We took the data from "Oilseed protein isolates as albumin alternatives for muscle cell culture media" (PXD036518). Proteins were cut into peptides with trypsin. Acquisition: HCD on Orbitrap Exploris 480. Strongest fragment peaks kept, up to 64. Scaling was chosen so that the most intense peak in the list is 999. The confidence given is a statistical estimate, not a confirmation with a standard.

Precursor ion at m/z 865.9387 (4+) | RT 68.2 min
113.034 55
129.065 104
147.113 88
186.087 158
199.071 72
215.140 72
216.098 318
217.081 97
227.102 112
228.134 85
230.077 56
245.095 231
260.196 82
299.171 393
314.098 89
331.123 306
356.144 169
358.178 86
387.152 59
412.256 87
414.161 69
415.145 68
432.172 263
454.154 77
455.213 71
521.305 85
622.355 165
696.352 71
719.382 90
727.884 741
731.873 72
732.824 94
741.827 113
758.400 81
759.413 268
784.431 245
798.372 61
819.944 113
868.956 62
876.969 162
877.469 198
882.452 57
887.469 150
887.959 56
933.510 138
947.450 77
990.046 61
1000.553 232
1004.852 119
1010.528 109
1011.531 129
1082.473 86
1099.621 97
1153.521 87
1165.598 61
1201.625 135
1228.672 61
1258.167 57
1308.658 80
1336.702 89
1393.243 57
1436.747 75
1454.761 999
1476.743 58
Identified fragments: no assignments
Sequence: not identified